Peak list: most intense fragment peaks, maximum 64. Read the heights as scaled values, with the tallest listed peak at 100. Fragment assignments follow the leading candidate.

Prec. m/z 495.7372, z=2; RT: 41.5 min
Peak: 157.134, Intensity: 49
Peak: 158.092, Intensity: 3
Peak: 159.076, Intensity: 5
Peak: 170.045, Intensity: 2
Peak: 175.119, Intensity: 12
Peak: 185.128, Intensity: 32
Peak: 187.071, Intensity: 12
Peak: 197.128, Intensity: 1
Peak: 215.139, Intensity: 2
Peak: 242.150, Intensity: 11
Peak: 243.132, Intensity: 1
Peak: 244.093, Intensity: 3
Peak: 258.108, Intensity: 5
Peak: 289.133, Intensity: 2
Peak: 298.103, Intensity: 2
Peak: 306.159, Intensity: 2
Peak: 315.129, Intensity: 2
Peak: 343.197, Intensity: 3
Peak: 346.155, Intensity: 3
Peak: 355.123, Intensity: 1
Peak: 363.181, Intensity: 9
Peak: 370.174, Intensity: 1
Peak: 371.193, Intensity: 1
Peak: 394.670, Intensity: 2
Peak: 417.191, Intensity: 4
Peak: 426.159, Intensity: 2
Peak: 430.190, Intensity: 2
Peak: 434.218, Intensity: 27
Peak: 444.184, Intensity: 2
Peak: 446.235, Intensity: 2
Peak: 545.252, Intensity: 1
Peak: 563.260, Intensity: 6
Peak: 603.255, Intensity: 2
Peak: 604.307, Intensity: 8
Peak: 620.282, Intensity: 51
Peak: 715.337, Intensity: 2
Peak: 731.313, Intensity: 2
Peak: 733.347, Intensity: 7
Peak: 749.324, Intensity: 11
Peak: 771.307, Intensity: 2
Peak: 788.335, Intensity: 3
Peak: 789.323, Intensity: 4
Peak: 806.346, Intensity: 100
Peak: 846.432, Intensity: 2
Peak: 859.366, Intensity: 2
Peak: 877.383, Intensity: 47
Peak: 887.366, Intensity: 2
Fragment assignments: a2 = 157.134; y1-NH3 = 158.092; int GE-CO = 159.076; y1 = 175.119; b2 = 185.128; int GE = 187.071; b3 = 242.150; int GEG = 244.093; int AGE = 258.108; y2-NH3 = 289.133; y2 = 306.159; int AGEG = 315.129; a4 = 343.197; y3-NH3 = 346.155; y3 = 363.181; b4 = 371.193; y8-H2O 2+ = 394.670; y4-NH3 = 417.191; y9-H2O 2+ = 430.190; y4 = 434.218; y5-H2O = 545.252; y5 = 563.260; y6-NH3 = 603.255; y6 = 620.282; y7-H2O = 731.313; y7 = 749.324; y8-H2O = 788.335; y8-NH3 = 789.323; y8 = 806.346; y9-H2O = 859.366; y9 = 877.383
Match: LAGEGEAGMR (confidence 99%)
Chemical formula: C39H67N13O15S
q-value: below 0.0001
From protein: Chaperone protein DnaJ (dnaJ, Q5LWJ5)
Species: Ruegeria pomeroyi
Observed mass: 989.460 Da

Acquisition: The study's record names Alteromonas macleodii and Ruegeria pomeroyi DSS-3. The sample was digested using trypsin. Recorded on Orbitrap Fusion.